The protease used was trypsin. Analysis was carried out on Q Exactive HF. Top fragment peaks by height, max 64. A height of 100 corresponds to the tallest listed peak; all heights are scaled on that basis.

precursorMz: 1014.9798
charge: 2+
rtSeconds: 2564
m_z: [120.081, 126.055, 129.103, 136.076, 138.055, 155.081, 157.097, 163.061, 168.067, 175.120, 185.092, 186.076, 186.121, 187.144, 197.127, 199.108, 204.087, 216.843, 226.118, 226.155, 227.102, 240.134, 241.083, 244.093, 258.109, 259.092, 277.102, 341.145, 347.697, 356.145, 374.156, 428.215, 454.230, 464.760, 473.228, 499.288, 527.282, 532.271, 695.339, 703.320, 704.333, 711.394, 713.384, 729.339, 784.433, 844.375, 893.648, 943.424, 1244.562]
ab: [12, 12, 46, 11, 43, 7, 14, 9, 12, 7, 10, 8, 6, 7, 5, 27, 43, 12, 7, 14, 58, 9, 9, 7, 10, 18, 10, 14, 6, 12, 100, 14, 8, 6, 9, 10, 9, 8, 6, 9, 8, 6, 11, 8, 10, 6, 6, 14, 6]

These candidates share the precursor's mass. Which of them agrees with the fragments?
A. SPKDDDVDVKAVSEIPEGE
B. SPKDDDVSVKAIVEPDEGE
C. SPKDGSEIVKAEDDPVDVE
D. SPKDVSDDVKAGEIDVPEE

Best fit: D
Matches (b and y ions) = 2 for A, 4 for B, 2 for C and 9 for D.

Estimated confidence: 99%
What each peak is:
  157.097 a2
  185.092 b2
  258.109 int. AGE
  259.092 y2-18
  277.102 y2
  356.145 y3-18
  374.156 y3
  428.215 b4
  473.228 y4
  499.288 a5
  527.282 b5
  729.339 b7
  844.375 b8
  943.424 b9